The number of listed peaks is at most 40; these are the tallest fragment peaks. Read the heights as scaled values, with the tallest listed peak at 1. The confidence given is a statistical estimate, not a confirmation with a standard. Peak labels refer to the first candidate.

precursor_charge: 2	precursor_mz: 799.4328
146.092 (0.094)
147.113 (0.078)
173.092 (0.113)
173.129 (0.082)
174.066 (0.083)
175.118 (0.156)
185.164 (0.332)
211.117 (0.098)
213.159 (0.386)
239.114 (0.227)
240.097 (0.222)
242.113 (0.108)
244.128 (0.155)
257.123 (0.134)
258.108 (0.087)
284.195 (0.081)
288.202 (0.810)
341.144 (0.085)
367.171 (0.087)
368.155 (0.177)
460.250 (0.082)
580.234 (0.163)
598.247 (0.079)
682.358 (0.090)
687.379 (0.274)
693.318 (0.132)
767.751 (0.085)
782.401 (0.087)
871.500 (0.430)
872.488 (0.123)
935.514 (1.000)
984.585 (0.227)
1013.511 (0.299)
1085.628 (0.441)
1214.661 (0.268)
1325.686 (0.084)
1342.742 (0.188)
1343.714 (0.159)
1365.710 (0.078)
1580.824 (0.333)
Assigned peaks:
y1: 147.11
y9: 1013.51
b2: 213.16
b3: 284.20
a2: 185.16
Rank 1: VLASTISTTSTIEFK (uncertain, 40%)
Precursor neutral mass: 1596.851 Da

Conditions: In terms of species, the sample is from Homo sapiens. The study tests a T2A self-cleaving peptide and a non-cleavable mutant as matched controls for TurboID proximity labeling, so that the protein of interest is present in both experimental and control setups. It is applied to find interactors of the glucocorticoid receptor and the SARS-CoV-2 nucleocapsid and NSP7 proteins in doxycycline-inducible human cells. Enzymatic digestion was performed using trypsin. For these measurements the instrument was Q Exactive HF. The peak lists were processed by MaxQuant, which moves fragments of known charge to their 1+ m/z.